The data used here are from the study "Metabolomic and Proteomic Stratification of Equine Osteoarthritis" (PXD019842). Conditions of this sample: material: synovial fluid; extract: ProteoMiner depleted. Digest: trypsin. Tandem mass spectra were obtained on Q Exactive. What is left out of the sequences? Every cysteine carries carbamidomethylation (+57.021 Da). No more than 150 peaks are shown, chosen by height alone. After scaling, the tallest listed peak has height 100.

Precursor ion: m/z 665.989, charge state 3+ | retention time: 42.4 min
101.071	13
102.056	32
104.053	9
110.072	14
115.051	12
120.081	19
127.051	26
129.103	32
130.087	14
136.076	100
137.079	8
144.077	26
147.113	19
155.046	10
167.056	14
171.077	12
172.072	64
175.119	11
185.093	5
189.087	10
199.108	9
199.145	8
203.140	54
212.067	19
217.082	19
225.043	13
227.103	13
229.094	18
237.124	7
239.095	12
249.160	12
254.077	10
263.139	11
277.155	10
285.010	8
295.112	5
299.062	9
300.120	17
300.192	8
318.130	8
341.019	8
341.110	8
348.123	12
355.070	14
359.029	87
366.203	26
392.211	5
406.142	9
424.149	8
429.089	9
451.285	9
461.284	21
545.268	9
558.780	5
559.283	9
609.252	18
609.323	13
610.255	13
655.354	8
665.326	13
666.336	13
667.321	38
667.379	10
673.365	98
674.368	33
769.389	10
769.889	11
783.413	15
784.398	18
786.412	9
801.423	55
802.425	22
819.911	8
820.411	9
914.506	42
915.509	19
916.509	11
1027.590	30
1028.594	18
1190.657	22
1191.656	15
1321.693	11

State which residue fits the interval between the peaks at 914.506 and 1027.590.
A residue mass of 113.084, that of leucine or isoleucine (L/I), matches the observed gap of 113.084.

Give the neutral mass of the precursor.
A neutral mass of 1994.945 Da follows from (m/z − 1.00728) × 3.

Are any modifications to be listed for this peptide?
Negative.

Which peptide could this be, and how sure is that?
NGGETSEMYLIQPDRSAK
Est. probability: 0.99
Other contenders: none

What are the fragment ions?
* 136.076 = immonium Y
* 673.365 = y6
* 172.072 = b2
* 801.423 = y7
* 914.506 = y8
* 674.368 = y6 iso1
* 129.103 = y1-H2O
* 102.056 = immonium E
* 1027.590 = y9
* 144.077 = a2
* 1190.657 = y10
* 802.425 = y7 iso1
* 461.284 = y4
* 217.082 = SE internal
* 147.113 = y1
* 915.509 = y8 iso1
* 212.067 = b3-NH3
* 229.094 = b3
* 784.398 = y7-NH3
* 1028.594 = y9 iso1
* 300.120 = ETS-H2O internal
* 783.413 = y7-H2O
* 1191.656 = y10 iso1
* 130.087 = y1-NH3
* 101.071 = immonium Q
* 348.123 = SEM internal
* 115.051 = GG internal
* 171.077 = TS-H2O internal
* 249.160 = YL-CO internal
* 769.889 = y13 2+ iso1
* 916.509 = y8 iso2
* 1321.693 = y11
* 277.155 = YL internal
* 769.389 = y13 2+
* 155.046 = b2-NH3
* 189.087 = TS internal
* 104.053 = immonium M
* 559.283 = y5-NH3
* 820.411 = y14 2+ iso1
* 819.911 = y14 2+
* 655.354 = y6-H2O
* 137.079 = immonium Y iso1
* 318.130 = ETS internal
* 341.110 = b4-NH3
* 295.112 = MY internal
* 392.211 = y7-H2O 2+